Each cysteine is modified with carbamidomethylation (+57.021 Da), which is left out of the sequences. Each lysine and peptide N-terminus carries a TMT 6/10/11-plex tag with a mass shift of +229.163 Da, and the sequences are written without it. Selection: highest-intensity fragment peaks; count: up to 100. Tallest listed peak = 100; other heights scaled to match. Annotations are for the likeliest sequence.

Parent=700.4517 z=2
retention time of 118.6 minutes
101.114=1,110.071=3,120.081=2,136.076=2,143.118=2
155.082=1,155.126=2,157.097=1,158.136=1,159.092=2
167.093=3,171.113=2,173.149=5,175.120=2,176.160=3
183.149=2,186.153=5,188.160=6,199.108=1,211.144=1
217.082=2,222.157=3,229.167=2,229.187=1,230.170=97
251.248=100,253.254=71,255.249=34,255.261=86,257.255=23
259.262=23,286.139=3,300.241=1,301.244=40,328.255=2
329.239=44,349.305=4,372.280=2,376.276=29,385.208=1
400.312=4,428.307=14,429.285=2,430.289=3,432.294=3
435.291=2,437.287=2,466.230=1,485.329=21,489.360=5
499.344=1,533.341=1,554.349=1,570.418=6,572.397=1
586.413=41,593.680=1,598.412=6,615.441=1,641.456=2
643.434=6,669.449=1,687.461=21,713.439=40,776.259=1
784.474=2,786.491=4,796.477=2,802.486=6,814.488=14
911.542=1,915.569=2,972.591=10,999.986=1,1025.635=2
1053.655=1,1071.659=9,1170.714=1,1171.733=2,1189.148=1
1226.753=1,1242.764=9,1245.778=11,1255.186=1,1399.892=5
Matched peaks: 376.276 y1 +K | 489.360 y2 +I | 586.413 y3 +P | 687.461 y4 +T | 802.486 y5 +D | 915.569 y6 +L | 972.591 y7 +G | 1071.659 y8 +V | 329.239 b1 +V | 428.307 b2 +V | 485.329 b3 +G | 598.412 b4 +L | 713.439 b5 +D | 814.488 b6 +T | 911.542 b7 +P | 669.449 y4-H2O | 784.474 y5-H2O | 1053.655 y8-H2O | 796.477 b6-H2O | 301.244 a1 | 400.312 a2 | 570.418 a4 | 786.491 a6 | 1399.892 prec | 286.139 internal-GLD | 385.208 internal-VGLD | 230.170 cleaved tag
Peptide call: VVGLDTPIK
Est. probability: 99%
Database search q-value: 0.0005 | Protein match: Calponin-homology (CH) domain-containing protein (MGAL_10B092334B, A0A8B6CEG0)

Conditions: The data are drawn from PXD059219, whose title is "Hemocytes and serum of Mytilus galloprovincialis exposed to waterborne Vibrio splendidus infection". The sample originates from Mytilus galloprovincialis. Recorded for this sample: run type: fraction series; material: hemocytes; tmt mix: 5 control and 5 Vibrio splendidus infected pools; fraction: high pH fraction 6. Protease for the digest: trypsin. Data were collected on LTQ Orbitrap Elite.